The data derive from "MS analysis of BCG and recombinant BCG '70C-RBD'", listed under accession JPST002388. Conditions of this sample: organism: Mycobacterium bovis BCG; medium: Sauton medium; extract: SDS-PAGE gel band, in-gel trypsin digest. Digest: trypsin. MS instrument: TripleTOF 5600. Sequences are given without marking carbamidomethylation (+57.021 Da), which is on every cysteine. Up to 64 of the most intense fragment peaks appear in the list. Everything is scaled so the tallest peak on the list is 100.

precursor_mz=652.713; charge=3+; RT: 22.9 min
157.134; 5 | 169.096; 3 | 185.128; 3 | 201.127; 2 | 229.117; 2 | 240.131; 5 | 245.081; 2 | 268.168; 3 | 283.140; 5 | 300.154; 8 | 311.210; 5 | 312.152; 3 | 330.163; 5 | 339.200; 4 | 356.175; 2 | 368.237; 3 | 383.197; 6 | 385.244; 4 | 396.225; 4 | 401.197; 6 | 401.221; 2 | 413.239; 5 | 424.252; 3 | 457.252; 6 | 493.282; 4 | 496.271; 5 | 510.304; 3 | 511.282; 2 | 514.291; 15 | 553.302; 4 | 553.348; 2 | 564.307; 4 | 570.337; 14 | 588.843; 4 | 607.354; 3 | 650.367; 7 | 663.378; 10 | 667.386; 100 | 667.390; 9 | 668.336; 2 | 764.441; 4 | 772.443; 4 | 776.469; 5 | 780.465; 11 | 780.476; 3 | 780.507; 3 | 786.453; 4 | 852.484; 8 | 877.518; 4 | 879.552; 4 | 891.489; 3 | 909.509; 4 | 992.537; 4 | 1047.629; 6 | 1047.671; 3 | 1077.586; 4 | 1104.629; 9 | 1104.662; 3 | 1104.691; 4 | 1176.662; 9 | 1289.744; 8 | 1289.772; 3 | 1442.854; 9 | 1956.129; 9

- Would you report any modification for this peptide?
  No modifications to list.

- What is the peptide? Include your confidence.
  AIDLTPAAVGPAVIPPANLR, near certain, 99%

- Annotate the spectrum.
  a2 = 157.134, b2 = 185.128, PAV internal = 268.168, PAN internal = 283.140, b3 = 300.154, PAAV internal = 339.200, a4 = 385.244, PANL internal = 396.225, b4 = 413.239, b5-H2O = 496.271, b5 = 514.291, y5-NH3 = 553.302, y5 = 570.337, y6-NH3 = 650.367, y6 = 667.390, y16++ = 772.443, y7 = 780.476, b9 = 852.484, y18-H2O++ = 877.518, y8 = 879.552, b10-H2O = 891.489, b10 = 909.509, y10 = 1047.629, b12 = 1077.586, y11 = 1104.662, b13 = 1176.662, b14 = 1289.744, y15 = 1442.854, parent = 1956.129

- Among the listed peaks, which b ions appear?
  b2, b3, b4, b5, b9, b10, b12, b13 and b14.

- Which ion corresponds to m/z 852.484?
  m/z 852.484 corresponds to b9, i.e. the first 9 residues (AIDLTPAAV), charge 1+.

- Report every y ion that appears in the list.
  y5, y6, y7, y8, y10, y11, y15 and y16.

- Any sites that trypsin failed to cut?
  Missed cleavages: none.